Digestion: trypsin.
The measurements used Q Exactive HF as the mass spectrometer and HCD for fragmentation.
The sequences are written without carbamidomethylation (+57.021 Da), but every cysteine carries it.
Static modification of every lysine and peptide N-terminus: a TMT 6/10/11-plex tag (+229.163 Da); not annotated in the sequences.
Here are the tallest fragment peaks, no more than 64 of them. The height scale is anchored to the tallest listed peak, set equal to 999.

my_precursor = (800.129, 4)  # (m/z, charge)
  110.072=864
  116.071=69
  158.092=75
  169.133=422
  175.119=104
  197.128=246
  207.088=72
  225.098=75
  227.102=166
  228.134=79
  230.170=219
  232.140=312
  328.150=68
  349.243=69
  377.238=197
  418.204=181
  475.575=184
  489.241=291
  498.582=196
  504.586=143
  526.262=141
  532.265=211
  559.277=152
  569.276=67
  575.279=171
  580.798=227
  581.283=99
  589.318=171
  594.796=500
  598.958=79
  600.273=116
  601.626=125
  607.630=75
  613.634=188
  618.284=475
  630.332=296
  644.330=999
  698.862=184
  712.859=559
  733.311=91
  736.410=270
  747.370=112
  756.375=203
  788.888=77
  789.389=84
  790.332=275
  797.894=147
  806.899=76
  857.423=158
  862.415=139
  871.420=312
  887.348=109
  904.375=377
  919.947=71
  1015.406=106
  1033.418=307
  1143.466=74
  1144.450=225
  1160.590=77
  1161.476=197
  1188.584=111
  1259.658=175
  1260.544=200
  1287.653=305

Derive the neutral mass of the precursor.
3196.487 Da. Working: subtract the proton mass 1.00728 from the m/z, then multiply by 4.

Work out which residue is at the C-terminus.
R = arginine.

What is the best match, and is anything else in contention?
FPDREENAVHSTEPVVQENGDEAGEGR, 99%

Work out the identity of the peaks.
110.072 imm. H, 158.092 y1-17, 169.133 internal PV-28, 175.119 y1, 197.128 internal PV, 207.088 internal HS-18, 225.098 internal HS, 227.102 internal EP, 228.134 internal VQ, 230.170 cleaved tag, 232.140 y2, 328.150 internal TEP, 349.243 a1, 377.238 b1, 418.204 y4, 475.575 b10^3+, 489.241 y5, 504.586 b11^3+, 559.277 b7^2+, 581.283 b13^3+, 589.318 b3, 594.796 b8^2+, 600.273 y6-18, 613.634 b14^3+, 618.284 y6, 644.330 b9^2+, 712.859 b10^2+, 733.311 y7, 747.370 b11-18^2+, 756.375 b11^2+, 790.332 y8, 797.894 b12-18^2+, 806.899 b12^2+, 862.415 b13-18^2+, 871.420 b13^2+, 887.348 y9-17, 904.375 y9, 919.947 b14^2+, 1015.406 y10-18, 1033.418 y10, 1143.466 y11-18, 1144.450 y11-17, 1160.590 a8, 1161.476 y11, 1188.584 b8, 1259.658 a9, 1260.544 y12, 1287.653 b9